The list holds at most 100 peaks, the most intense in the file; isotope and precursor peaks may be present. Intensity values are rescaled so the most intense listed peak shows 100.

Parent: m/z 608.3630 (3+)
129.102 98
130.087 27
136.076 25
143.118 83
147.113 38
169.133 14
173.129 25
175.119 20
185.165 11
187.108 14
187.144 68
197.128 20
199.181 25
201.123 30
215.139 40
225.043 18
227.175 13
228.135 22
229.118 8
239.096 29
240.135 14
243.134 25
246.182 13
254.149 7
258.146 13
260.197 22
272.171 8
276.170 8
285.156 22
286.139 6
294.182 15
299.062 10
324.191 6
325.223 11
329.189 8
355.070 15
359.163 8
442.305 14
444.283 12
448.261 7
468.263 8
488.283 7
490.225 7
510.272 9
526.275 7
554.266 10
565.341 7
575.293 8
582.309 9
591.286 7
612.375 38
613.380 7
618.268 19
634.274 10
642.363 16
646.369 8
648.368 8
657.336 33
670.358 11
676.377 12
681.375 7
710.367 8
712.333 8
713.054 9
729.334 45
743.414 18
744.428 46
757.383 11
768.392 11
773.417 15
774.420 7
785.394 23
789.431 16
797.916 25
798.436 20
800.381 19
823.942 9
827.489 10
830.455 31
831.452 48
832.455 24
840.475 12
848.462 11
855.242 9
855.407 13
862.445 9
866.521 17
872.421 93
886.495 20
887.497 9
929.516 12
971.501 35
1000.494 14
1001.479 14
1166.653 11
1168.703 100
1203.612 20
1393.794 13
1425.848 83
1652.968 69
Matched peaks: 147.11 y1, 260.20 y2, 187.14 y3++, 1168.70 y11, 1425.85 y14, 1652.97 y17, 228.14 b2, 285.16 b3, 1393.79 b14, 129.10 y1-H2O, 130.09 y1-NH3, 143.12 a1, 240.14 int GTV-H2O, 254.15 int PVG, 258.15 int GTV
Top candidate: (+57.02)-IGGIGTVPVGRVETGIIK - 0.85
Mods: carbamidomethylation on the N-terminus
Theoretical neutral mass: 1822.0676 Da
Backbone bonds with an ion: 9 of 17
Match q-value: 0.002
Source protein: Elongation factor 1-alpha 1 (TEF1, P0CY35)
Position in protein: 254-271
Species: Candida albicans
Neutral mass: 1822.067 Da
Residues whose order the peaks leave open: G5-V7, P8-T14

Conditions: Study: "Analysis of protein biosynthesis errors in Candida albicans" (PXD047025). Derived from Candida albicans. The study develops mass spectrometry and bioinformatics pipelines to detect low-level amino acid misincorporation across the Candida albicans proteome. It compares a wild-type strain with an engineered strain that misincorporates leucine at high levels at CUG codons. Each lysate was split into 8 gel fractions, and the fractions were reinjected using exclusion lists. Sample details: strain: T0; genotype: wild type; material: cells; medium: YPD; time: exponential phase (OD 1.0-1.5). Digestion of the proteins employed trypsin. The data come from Q Exactive.